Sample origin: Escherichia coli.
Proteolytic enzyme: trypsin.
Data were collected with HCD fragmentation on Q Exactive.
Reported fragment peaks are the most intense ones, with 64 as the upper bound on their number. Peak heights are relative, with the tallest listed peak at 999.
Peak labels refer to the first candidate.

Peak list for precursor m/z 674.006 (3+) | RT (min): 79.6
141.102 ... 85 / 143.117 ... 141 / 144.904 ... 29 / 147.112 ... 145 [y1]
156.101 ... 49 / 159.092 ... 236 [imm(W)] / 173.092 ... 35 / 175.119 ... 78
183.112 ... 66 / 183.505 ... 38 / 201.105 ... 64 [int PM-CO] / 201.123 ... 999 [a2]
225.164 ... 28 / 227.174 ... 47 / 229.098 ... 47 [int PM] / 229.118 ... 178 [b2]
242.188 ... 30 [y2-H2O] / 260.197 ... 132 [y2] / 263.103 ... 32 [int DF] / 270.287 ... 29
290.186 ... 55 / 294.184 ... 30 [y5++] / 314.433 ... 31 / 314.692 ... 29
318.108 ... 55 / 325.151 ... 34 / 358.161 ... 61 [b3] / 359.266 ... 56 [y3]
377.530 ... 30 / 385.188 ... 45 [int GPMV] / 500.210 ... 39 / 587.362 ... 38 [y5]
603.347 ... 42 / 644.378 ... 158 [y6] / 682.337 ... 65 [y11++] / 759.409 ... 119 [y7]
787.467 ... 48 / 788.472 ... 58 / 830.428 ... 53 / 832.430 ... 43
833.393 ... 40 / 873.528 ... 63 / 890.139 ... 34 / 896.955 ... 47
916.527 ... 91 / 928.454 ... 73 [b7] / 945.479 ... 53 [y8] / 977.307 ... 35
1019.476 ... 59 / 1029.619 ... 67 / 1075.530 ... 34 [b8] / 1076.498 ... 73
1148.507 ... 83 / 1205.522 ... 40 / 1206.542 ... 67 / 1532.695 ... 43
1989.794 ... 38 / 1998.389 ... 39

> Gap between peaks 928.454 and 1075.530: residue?
Difference 147.076, in line with phenylalanine (F) (residue mass 147.068).

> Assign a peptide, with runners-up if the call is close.
#1 DLEWIRDFWDGPMVIK - 99%

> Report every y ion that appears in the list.
y1, y2, y3, y5, y6, y7, y8 and y11.

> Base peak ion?
m/z 201.123 is a2: the first 2 residues (DL), charge 1+, minus CO.

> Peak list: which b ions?
b2, b3, b7 and b8.